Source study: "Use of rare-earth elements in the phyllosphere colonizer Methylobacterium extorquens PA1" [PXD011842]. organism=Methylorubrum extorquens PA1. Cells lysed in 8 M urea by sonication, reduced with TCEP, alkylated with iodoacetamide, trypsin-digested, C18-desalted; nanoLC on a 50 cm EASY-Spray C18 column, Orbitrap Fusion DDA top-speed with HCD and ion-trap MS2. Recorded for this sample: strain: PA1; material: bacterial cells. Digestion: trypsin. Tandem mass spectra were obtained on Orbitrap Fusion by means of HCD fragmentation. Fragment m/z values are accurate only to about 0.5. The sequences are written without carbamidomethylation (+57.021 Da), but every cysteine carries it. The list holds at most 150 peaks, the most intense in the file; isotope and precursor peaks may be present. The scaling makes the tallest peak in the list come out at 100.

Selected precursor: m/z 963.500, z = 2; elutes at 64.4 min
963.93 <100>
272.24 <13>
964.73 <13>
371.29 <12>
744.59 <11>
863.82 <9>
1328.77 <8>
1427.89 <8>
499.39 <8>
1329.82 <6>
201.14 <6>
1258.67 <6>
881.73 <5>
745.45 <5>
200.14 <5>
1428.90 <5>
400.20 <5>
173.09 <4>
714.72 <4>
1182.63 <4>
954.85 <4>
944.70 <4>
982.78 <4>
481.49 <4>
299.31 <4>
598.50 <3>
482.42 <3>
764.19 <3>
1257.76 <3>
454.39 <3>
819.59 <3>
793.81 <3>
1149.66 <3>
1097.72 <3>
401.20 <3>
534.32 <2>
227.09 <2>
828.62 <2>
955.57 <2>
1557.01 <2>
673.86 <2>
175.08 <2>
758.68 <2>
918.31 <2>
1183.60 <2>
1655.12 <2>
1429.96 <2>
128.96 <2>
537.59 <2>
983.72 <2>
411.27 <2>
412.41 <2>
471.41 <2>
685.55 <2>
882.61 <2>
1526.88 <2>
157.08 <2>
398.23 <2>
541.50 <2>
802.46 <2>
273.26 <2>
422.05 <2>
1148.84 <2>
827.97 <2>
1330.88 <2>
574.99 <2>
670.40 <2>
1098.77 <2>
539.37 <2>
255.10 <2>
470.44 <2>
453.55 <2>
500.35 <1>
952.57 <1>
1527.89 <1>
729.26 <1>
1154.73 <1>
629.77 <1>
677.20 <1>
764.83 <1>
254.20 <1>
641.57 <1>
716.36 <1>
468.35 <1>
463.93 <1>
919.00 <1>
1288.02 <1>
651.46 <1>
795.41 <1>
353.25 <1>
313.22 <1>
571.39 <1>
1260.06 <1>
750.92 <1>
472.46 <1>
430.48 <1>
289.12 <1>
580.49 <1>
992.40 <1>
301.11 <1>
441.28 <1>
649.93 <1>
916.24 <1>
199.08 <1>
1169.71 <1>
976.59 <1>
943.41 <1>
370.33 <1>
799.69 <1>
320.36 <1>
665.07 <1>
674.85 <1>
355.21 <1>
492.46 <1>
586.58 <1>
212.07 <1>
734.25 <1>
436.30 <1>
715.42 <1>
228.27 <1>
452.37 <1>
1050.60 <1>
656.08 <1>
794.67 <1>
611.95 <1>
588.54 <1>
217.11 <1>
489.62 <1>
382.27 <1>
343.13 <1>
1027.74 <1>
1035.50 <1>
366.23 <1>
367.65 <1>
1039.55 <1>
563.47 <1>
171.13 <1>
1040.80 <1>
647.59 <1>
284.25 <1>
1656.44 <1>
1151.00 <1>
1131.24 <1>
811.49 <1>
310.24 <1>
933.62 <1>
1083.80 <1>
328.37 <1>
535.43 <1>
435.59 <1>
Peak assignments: y(1) +R = 175.08; y(3) +VP = 371.29; y(4) +Y = 534.32; y(5) +L = 647.59; y(6) +P = 744.59; y(7) +H = 881.73; y(8) +T = 982.78; y(9) +D = 1097.72; y(10) +C = 1257.76; y(11) +A = 1328.77; y(11)++ = 665.07; y(12) +V = 1427.89; y(12)++ = 714.72; y(13) +V = 1526.88; y(13)++ = 764.19; y(15)++ +AQ = 863.82; b(2) +SL = 201.14; b(4) +AQ = 400.20; b(5) +V = 499.39; b(6) +V = 598.50; b(9) +ACD = 944.70; b(11) +TH = 1182.63; y(3)-H2O = 353.25; b(4)-H2O = 382.27; b(5)-H2O = 481.49; b(6)-H2O = 580.49; b(7)-H2O = 651.46; b(8)-H2O = 811.49; b(10)-H2O = 1027.74; a(2) = 173.09; a(5) = 471.41; a(7) = 641.57; y(2) or b(3) = 272.24; prec-H2O++ = 954.85; b(5) 13C = 500.35; y(4) 13C = 535.43; y(6) 13C = 745.45; y(7) 13C = 882.61; y(8) 13C = 983.72; y(9) 13C = 1098.77; b(11) 13C = 1183.60; y(11) 13C = 1329.82; y(12) 13C = 1428.90; y(13) 13C = 1527.89
Call: SLAQVVACDTHPLYVPR
ID confidence: firm
Share of listed intensity explained: 39%
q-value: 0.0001
Order not shown by the fragments: S1-L2, A3-Q4, V15-P16